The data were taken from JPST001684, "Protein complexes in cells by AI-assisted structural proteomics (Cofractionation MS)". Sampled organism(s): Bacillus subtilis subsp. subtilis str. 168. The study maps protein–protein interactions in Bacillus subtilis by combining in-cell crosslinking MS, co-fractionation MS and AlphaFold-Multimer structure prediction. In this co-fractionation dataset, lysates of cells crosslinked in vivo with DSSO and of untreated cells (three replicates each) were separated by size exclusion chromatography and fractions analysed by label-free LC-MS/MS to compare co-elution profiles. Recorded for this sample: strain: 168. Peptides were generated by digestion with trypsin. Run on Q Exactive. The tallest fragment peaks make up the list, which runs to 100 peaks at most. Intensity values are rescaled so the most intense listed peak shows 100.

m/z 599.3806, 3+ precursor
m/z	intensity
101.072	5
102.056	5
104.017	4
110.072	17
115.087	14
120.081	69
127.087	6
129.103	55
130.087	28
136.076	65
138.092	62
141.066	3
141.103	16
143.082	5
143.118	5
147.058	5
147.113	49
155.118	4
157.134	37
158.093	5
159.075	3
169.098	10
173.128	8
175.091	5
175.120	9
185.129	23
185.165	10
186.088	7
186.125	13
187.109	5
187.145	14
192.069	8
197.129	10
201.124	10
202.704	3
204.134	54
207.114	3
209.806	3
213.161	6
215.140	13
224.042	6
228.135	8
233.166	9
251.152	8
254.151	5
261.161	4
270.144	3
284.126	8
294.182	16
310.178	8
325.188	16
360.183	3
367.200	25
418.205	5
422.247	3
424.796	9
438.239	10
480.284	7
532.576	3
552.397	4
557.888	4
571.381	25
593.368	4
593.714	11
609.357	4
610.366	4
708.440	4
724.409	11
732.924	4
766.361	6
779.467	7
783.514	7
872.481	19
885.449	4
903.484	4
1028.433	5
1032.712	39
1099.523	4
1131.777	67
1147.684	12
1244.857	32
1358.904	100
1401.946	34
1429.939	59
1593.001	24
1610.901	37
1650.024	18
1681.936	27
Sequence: RLRPLIVLAVLNAYGK
Match probability: 0.99
Modifications: none
Calculated mass: 1795.1196 Da
Intensity explained: 56%
Backbone bonds with an ion: 8 of 15
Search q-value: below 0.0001
Protein match: Farnesyl diphosphate synthase (ispA, P54383)
Position in protein: 47-62
Neutral mass: 1795.120 Da
Residues the ladder does not order: R1-V7, L8-A9
Peak annotations: 127.09 (b2-NH3²⁺) | 129.10 (y1-H2O) | 130.09 (y1-NH3) | 136.08 (immonium Y) | 147.11 (y1) | 157.13 (int LA-CO) | 158.09 (int NA-CO) | 185.13 (int LA) | 185.17 (int IV-CO) | 186.09 (int NA) | 186.13 (y2-H2O) | 187.11 (y2-NH3) | 204.13 (y2) | 213.16 (int IV) | 228.14 (int LN) | 367.20 (y3) | 424.80 (b7²⁺) | 438.24 (y4) | 1032.71 (b9) | 1131.78 (b10) | 1244.86 (b11) | 1358.90 (b12) | 1401.95 (a13) | 1429.94 (b13) | 1593.00 (b14) | 1650.02 (b15)